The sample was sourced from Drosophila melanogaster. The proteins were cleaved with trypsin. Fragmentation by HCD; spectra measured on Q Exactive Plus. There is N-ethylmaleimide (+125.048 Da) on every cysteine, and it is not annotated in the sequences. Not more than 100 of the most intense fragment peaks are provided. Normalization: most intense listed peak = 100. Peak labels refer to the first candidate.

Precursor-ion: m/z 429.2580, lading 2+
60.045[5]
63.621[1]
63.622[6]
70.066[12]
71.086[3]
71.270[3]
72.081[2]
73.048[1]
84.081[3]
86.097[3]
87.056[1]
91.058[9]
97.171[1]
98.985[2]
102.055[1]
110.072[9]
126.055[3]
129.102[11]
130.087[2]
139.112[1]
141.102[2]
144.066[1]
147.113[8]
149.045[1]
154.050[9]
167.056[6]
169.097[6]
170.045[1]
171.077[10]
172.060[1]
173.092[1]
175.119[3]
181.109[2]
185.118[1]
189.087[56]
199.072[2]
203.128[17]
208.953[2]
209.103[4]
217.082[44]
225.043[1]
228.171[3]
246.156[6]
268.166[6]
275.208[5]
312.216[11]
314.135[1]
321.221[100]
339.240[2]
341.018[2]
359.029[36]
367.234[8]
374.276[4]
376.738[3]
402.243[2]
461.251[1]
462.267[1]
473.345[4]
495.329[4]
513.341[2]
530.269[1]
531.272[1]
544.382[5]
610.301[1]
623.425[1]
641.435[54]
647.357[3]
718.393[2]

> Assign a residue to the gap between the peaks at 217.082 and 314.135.
The residue matching the gap of 97.053 is proline (P), residue mass 97.053.

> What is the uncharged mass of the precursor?
856.501 Da, found by subtracting 1.00728 from the m/z and multiplying the difference by 2.

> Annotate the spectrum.
  147.113 y1+ +K
  275.208 y2+ +K
  374.276 y3+ +V
  473.345 y4+ +V
  544.382 y5+ +A
  641.435 y6+ +P
  321.221 y6++
  217.082 b2+ +SE
  314.135 b3+ +P
  129.102 y1-H2O+
  130.087 y1-NH3+
  376.738 y7-H2O++
  199.072 b2-H2O+
  60.045 a1+
  189.087 a2+
  141.102 internal PA-CO
  169.097 internal PA
  228.171 internal VK
  268.166 internal PAV
  367.234 internal PAVV
  495.329 internal PAVVK
  70.066 immonium P
  72.081 immonium V
  84.081 immonium K-NH3
  102.055 immonium E

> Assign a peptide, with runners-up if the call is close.
SEPAVVKK [near certain, 99%]